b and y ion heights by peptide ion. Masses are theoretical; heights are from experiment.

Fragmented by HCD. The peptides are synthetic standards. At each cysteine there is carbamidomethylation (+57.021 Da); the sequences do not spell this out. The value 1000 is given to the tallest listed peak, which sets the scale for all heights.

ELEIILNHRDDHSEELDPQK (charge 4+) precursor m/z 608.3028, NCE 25
peak(147.113, 64) [y1]
peak(186.616, 4) [y3^2+]
peak(243.134, 212) [b2]
peak(275.171, 13) [y2]
peak(372.177, 72) [b3]
peak(372.224, 846) [y3]
peak(473.230, 32) [y8^2+]
peak(485.261, 18) [b4]
peak(487.251, 41) [y4]
peak(535.913, 30) [y13^3+]
peak(541.759, 23) [y9^2+]
peak(567.945, 10) [b14^3+]
peak(573.928, 96) [y14^3+]
peak(610.959, 11) [b15^3+]
peak(611.622, 517) [y15^3+]
peak(649.317, 1000) [y16^3+]
peak(687.012, 589) [y17^3+]
peak(719.347, 16) [b18^3+]
peak(729.378, 59) [y6]
peak(730.026, 690) [y18^3+]
peak(743.376, 15) [b12^2+]
peak(767.721, 28) [y19^3+]
peak(803.366, 11) [y13^2+]
peak(858.420, 21) [y7]
peak(860.388, 25) [y14^2+]
peak(916.930, 22) [y15^2+]
peak(945.452, 16) [y8]
peak(973.472, 13) [y16^2+]
peak(1082.511, 8) [y9]

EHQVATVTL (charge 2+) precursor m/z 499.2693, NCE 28
peak(132.102, 372) [y1]
peak(233.150, 1000) [y2]
peak(267.109, 97) [b2]
peak(283.140, 9) [b5^2+]
peak(332.218, 24) [y3]
peak(333.664, 22) [b6^2+]
peak(383.198, 23) [b7^2+]
peak(395.167, 177) [b3]
peak(433.266, 44) [y4]
peak(433.722, 110) [b8^2+]
peak(494.236, 182) [b4]
peak(565.273, 234) [b5]
peak(666.321, 404) [b6]
peak(765.389, 337) [b7]
peak(866.437, 136) [b8]

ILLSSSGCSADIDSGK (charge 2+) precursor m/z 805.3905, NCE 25
peak(147.113, 17) [y1]
peak(204.134, 58) [y2]
peak(227.175, 1000) [b2]
peak(291.166, 132) [y3]
peak(340.259, 262) [b3]
peak(406.193, 223) [y4]
peak(427.292, 134) [b4]
peak(476.706, 6) [y9^2+]
peak(505.216, 6) [y10^2+]
peak(514.324, 36) [b5]
peak(519.277, 102) [y5]
peak(548.732, 17) [y11^2+]
peak(592.248, 87) [y12^2+]
peak(601.356, 29) [b6]
peak(634.304, 112) [y6]
peak(635.764, 106) [y13^2+]
peak(658.377, 18) [b7]
peak(692.306, 652) [y14^2+]
peak(705.341, 83) [y7]
peak(748.849, 130) [y15^2+]
peak(792.373, 174) [y8]
peak(818.408, 23) [b8]
peak(905.440, 10) [b9]
peak(952.404, 118) [y9]
peak(976.477, 13) [b10]
peak(1009.425, 331) [y10]
peak(1091.504, 42) [b11]
peak(1096.458, 350) [y11]
peak(1183.490, 359) [y12]
peak(1204.588, 31) [b12]
peak(1270.522, 646) [y13]
peak(1319.615, 21) [b13]
peak(1383.606, 353) [y14]
peak(1406.647, 8) [b14]
peak(1463.668, 3) [b15]
peak(1496.690, 16) [y15]

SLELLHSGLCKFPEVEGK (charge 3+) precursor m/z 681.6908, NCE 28
peak(147.113, 129) [y1]
peak(201.123, 792) [b2]
peak(204.134, 360) [y2]
peak(329.674, 68) [y6^2+]
peak(330.166, 516) [b3]
peak(333.177, 150) [y3]
peak(403.208, 103) [y7^2+]
peak(432.245, 124) [y4]
peak(443.250, 276) [b4]
peak(467.256, 56) [y8^2+]
peak(547.271, 128) [y9^2+]
peak(556.334, 71) [b5]
peak(561.288, 78) [y5]
peak(619.832, 55) [b11^2+]
peak(632.324, 71) [y11^2+]
peak(658.341, 970) [y6]
peak(675.840, 281) [y12^2+]
peak(693.366, 463) [b12^2+]
peak(744.369, 745) [y13^2+]
peak(780.425, 40) [b7]
peak(800.911, 551) [y14^2+]
peak(805.409, 361) [y7]
peak(806.414, 228) [b14^2+]
peak(837.446, 83) [b8]
peak(855.948, 63) [b15^2+]
peak(857.453, 495) [y15^2+]
peak(920.469, 178) [b16^2+]
peak(921.975, 1000) [y16^2+]
peak(933.504, 115) [y8]
peak(950.531, 142) [b9]
peak(1093.535, 55) [y9]
peak(1110.561, 131) [b10]
peak(1238.656, 57) [b11]
peak(1350.672, 38) [y12]

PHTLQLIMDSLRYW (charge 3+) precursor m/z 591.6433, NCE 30
peak(205.097, 175) [y1]
peak(225.129, 5) [b4^2+]
peak(235.119, 121) [b2]
peak(289.158, 187) [b5^2+]
peak(336.167, 45) [b3]
peak(345.700, 189) [b6^2+]
peak(362.692, 12) [y5^2+]
peak(368.160, 46) [y2]
peak(402.242, 47) [b7^2+]
peak(420.206, 8) [y6^2+]
peak(449.251, 68) [b4]
peak(485.726, 40) [y7^2+]
peak(524.262, 132) [y3]
peak(525.276, 32) [b9^2+]
peak(542.268, 18) [y8^2+]
peak(568.792, 7) [b10^2+]
peak(577.309, 499) [b5]
peak(637.346, 145) [y4]
peak(690.393, 1000) [b6]
peak(703.385, 55) [b12^2+]
peak(724.378, 386) [y5]
peak(784.916, 16) [b13^2+]
peak(803.477, 235) [b7]
peak(839.405, 644) [y6]
peak(934.518, 16) [b8]
peak(970.445, 823) [y7]
peak(1049.545, 7) [b9]
peak(1083.529, 63) [y8]
peak(1136.577, 5) [b10]
peak(1196.613, 12) [y9]

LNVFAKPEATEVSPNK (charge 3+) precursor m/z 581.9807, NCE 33
peak(147.113, 57) [y1]
peak(228.134, 1000) [b2]
peak(261.156, 58) [y2]
peak(327.203, 142) [b3]
peak(358.208, 377) [y3]
peak(387.703, 10) [y7^2+]
peak(445.241, 307) [y4]
peak(474.271, 8) [b4]
peak(536.269, 277) [y10^2+]
peak(544.309, 197) [y5]
peak(545.308, 48) [b5]
peak(600.317, 274) [y11^2+]
peak(600.817, 131) [b11^2+]
peak(635.836, 116) [y12^2+]
peak(673.352, 130) [y6]
peak(709.370, 391) [y13^2+]
peak(742.393, 8) [b14^2+]
peak(758.904, 346) [y14^2+]
peak(774.399, 106) [y7]
peak(799.415, 5) [b15^2+]
peak(815.925, 171) [y15^2+]
peak(845.436, 111) [y8]
peak(899.499, 6) [b8]
peak(970.536, 10) [b9]
peak(974.479, 61) [y9]
peak(1071.532, 938) [y10]
peak(1199.627, 46) [y11]
peak(1200.626, 30) [b11]
peak(1270.664, 38) [y12]
peak(1417.732, 15) [y13]

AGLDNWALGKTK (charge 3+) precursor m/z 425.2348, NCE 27
peak(129.066, 177) [b2]
peak(147.113, 65) [y1]
peak(217.142, 10) [y4^2+]
peak(242.150, 45) [b3]
peak(248.160, 163) [y2]
peak(273.684, 72) [y5^2+]
peak(309.203, 27) [y6^2+]
peak(357.177, 36) [b4]
peak(376.255, 44) [y3]
peak(402.242, 56) [y7^2+]
peak(433.277, 442) [y4]
peak(459.264, 213) [y8^2+]
peak(471.220, 34) [b5]
peak(516.777, 585) [y9^2+]
peak(546.361, 643) [y5]
peak(573.319, 404) [y10^2+]
peak(601.830, 1000) [y11^2+]
peak(617.398, 537) [y6]
peak(657.299, 79) [b6]
peak(728.336, 25) [b7]
peak(803.477, 151) [y7]
peak(917.520, 65) [y8]
peak(1032.547, 88) [y9]

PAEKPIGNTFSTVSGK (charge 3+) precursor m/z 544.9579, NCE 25
peak(147.113, 230) [y1]
peak(169.097, 426) [b2]
peak(204.134, 90) [y2]
peak(291.166, 237) [y3]
peak(298.140, 147) [b3]
peak(318.689, 131) [b6^2+]
peak(363.195, 66) [y7^2+]
peak(390.235, 125) [y4]
peak(413.719, 71) [y8^2+]
peak(426.235, 102) [b4]
peak(454.745, 259) [b9^2+]
peak(491.282, 217) [y5]
peak(499.251, 125) [y10^2+]
peak(523.287, 92) [b5]
peak(528.280, 179) [b10^2+]
peak(571.796, 79) [b11^2+]
peak(578.314, 1000) [y6]
peak(604.320, 229) [y12^2+]
peak(668.367, 162) [y13^2+]
peak(715.370, 88) [b14^2+]
peak(725.383, 657) [y7]
peak(732.888, 620) [y14^2+]
peak(768.407, 860) [y15^2+]
peak(807.436, 126) [b8]
peak(826.430, 209) [y8]
peak(908.484, 134) [b9]
peak(997.495, 112) [y10]

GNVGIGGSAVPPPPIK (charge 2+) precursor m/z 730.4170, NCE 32
peak(147.113, 12) [y1]
peak(172.072, 202) [b2]
peak(260.197, 4) [y2]
peak(271.140, 74) [b3]
peak(328.162, 173) [b4]
peak(357.250, 36) [y3]
peak(441.246, 72) [b5]
peak(454.302, 212) [y4]
peak(498.267, 12) [b6]
peak(551.355, 168) [y5]
peak(555.289, 3) [b7]
peak(595.351, 3) [y13^2+]
peak(642.321, 8) [b8]
peak(644.885, 4) [y14^2+]
peak(648.408, 1000) [y6]
peak(713.358, 12) [b9]
peak(747.476, 55) [y7]
peak(812.426, 18) [b10]
peak(818.513, 34) [y8]
peak(905.545, 41) [y9]
peak(909.479, 3) [b11]
peak(962.567, 94) [y10]
peak(1006.532, 5) [b12]
peak(1019.588, 417) [y11]
peak(1103.584, 4) [b13]
peak(1132.672, 56) [y12]
peak(1189.694, 114) [y13]
peak(1288.762, 5) [y14]

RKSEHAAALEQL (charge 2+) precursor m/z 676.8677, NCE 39
peak(132.102, 63) [y1]
peak(260.160, 94) [y2]
peak(355.191, 319) [b6^2+]
peak(390.709, 715) [b7^2+]
peak(426.228, 1000) [b8^2+]
peak(426.732, 266) [y8^2+]
peak(482.770, 286) [b9^2+]
peak(501.278, 110) [b4]
peak(547.291, 140) [b10^2+]
peak(611.320, 53) [b11^2+]
peak(638.337, 116) [b5]
peak(709.374, 122) [b6]
peak(780.411, 148) [b7]
peak(851.448, 223) [b8]
peak(852.457, 67) [y8]
peak(964.532, 101) [b9]
peak(1093.575, 174) [b10]

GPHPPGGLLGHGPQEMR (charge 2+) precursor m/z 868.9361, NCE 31
peak(175.119, 45) [y1]
peak(292.140, 229) [b3]
peak(306.159, 32) [y2]
peak(389.193, 25) [b4]
peak(626.317, 37) [y12^2+]
peak(660.313, 21) [y5]
peak(674.843, 161) [y13^2+]
peak(713.373, 16) [b8]
peak(717.335, 70) [y6]
peak(723.370, 1000) [y14^2+]
peak(791.899, 157) [y15^2+]
peak(854.394, 30) [y7]
peak(911.415, 58) [y8]
peak(1024.499, 38) [y9]
peak(1251.626, 87) [y12]
peak(1348.679, 242) [y13]
peak(1445.732, 461) [y14]